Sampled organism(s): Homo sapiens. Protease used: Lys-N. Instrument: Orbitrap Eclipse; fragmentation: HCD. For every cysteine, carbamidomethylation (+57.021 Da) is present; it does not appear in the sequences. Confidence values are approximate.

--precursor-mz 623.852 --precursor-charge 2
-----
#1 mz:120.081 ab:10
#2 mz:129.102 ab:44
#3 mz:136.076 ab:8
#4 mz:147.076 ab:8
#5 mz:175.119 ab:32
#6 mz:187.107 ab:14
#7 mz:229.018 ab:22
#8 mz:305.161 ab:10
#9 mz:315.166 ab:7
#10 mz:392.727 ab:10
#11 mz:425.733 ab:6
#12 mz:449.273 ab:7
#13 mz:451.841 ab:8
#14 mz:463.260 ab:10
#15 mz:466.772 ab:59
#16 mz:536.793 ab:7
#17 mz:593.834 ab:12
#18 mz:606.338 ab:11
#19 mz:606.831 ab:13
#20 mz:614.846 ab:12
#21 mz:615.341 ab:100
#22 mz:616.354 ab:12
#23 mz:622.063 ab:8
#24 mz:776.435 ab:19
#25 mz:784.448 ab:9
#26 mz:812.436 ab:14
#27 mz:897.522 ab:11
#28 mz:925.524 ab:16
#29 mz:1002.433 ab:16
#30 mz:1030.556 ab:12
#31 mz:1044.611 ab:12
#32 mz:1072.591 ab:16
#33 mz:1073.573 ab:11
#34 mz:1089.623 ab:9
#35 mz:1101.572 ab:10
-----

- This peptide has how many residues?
  The peptide is 11 residues long.

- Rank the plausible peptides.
  KADRAGNVIFR
Confidence: 0.99

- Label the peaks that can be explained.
  120.081 (F immonium) | 175.119 (y1) | 305.161 (y2-NH3) | 315.166 (b3) | 463.260 (b9²⁺) | 466.772 (y8²⁺) | 536.793 (b10²⁺) | 614.846 (parent-H2O²⁺) | 615.341 (parent-NH3²⁺) | 776.435 (y7) | 812.436 (b8) | 897.522 (a9) | 925.524 (b9) | 1030.556 (y9-NH3) | 1072.591 (b10) | 1101.572 (y10-NH3)

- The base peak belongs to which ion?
  The peak at m/z 615.341 comes from parent-NH3²⁺, that is, the whole peptide after loss of ammonia.

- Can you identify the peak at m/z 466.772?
  Identity of m/z 466.772: y8²⁺ - the last 8 residues (RAGNVIFR), charge 2+.

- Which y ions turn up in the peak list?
  y1, y7 and y8.